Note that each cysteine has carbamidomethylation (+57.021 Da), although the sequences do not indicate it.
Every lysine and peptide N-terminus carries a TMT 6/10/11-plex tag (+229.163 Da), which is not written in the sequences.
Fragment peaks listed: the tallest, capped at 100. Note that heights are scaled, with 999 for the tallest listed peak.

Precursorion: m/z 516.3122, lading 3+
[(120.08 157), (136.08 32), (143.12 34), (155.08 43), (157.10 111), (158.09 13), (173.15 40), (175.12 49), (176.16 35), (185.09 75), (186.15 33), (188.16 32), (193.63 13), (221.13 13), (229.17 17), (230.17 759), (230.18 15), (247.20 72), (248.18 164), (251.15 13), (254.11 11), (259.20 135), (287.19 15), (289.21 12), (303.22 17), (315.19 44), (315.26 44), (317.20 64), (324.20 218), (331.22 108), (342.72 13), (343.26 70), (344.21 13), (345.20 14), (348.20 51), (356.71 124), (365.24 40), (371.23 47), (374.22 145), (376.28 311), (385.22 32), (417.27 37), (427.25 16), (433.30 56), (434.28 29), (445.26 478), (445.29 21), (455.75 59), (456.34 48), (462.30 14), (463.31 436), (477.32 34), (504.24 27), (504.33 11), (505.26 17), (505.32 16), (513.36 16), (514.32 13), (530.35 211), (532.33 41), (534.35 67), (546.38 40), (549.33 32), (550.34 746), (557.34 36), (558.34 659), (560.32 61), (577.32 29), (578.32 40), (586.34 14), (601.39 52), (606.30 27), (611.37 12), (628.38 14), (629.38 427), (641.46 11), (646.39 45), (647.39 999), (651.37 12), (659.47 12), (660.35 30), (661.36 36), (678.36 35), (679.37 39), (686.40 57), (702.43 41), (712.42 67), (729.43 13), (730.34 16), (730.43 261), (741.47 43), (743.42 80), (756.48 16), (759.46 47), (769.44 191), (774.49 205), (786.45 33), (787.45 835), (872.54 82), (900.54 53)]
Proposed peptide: TNLATGIPSSK (confidence 99%)
Calculated mass: 1545.9132 Da
Precursor mass error: +1.0 ppm
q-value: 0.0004
Order not fixed by the main ion series: none
Peak annotations: 647.39 is y4, 787.45 is b6, 230.17 is intact tag, 550.34 is y3, 558.34 is b3, 445.26 is b2, 463.31 is y2, 629.38 is b4, 376.28 is y1, 730.43 is b5, 324.20 is y4++, 530.35 is a3, 769.44 is b6-H2O, 157.10 is int PS-CO, 331.22 is b1, 872.54 is a7, 185.09 is int PS, 712.42 is b5-H2O, 900.54 is b7, 601.39 is a4, 759.46 is a6, 315.19 is y4-H2O++, 532.33 is y3-H2O, 702.43 is a5, 417.27 is a2, 445.29 is y2-H2O, 303.22 is a1, 427.25 is b2-H2O, 611.37 is b4-H2O

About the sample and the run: Source species: Homo sapiens. Sample details: material: lung tissue; clinical group: never-smoker lung adenocarcinoma without EGFR or ALK alteration; extract: tryptic peptides, high-pH reversed-phase fraction, global proteome; fraction: 13. The digest was prepared with trypsin. MS/MS on Q Exactive, fragmentation by HCD.